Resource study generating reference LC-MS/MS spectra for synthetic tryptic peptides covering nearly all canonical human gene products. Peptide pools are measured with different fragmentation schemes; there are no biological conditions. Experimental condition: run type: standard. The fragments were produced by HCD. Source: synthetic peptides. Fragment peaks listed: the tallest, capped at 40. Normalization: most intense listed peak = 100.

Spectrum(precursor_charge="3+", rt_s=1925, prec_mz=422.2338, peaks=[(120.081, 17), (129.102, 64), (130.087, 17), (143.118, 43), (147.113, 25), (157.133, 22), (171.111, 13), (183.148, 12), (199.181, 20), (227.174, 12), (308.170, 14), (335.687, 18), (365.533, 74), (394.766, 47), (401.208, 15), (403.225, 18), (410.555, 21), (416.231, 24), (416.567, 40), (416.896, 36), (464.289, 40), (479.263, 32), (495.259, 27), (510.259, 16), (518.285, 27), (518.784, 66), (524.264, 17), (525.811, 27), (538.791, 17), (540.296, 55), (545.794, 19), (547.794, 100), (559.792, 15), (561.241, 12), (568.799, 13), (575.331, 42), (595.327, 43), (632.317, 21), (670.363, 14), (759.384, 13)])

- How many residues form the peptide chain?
  11 residues in total.

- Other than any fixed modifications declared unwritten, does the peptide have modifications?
  None.

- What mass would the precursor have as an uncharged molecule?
  M = (m/z − 1.00728) × 3 = 1263.680 Da.

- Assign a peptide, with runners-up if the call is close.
  GLHSFKMAFVK, 0.99

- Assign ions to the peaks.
  120.081 [Imm-F]; 129.102 [y1-H2O]; 130.087 [y1-NH3]; 143.118 [a2]; 147.113 [y1]; 171.111 [b2]; 308.170 [b3]; 335.687 [b6^2]; 365.533 [y9^3]; 401.208 [b7^2]; 403.225 [y10^3]; 416.231 [precursor-H2O^3]; 464.289 [y4]; 479.263 [y8^2]; 510.259 [b9^2]; 524.264 [b5-H2O]; 538.791 [y9-H2O^2]; 547.794 [y9^2]; 559.792 [b10^2]; 595.327 [y5]; 670.363 [b6]